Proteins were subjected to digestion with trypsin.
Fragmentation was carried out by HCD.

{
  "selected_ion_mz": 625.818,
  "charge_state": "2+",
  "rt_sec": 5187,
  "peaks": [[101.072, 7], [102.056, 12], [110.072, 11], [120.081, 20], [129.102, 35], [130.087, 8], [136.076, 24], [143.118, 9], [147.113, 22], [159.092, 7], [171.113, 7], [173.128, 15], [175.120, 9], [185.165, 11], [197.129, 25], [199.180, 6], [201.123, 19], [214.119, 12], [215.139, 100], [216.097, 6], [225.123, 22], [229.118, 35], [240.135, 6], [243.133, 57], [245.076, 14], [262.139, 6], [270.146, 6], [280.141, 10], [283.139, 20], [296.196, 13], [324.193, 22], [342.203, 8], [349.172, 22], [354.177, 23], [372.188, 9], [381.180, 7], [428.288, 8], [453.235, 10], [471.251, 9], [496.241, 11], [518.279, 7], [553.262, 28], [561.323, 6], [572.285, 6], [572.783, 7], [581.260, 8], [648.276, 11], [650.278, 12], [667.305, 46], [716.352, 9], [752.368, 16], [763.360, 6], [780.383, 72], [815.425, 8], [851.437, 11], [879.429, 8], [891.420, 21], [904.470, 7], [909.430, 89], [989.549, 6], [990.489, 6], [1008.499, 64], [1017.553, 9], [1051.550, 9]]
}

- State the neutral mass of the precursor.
  Neutral mass: 1249.621 Da; formula: (m/z − 1.00728) × 2.

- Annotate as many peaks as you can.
  a1 = 102.056, imm F = 120.081, y1-H2O = 129.102, y1-NH3 = 130.087, y1 = 147.113, internal VE-CO = 201.123, a2 = 215.139, b2-H2O = 225.123, internal VE = 229.118, b2 = 243.133, y2 = 262.139, b3-H2O = 324.193, b3 = 342.203, y3 = 349.172, b4-H2O = 453.235, y4 = 496.241, y5 = 553.262, y6-NH3 = 650.278, y6 = 667.305, y7-NH3 = 763.360, y7 = 780.383, y8-H2O = 891.420, y8 = 909.430, y9-H2O = 990.489, y9 = 1008.499

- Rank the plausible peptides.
  ELVELNGFSDK
Confidence: secure, 98%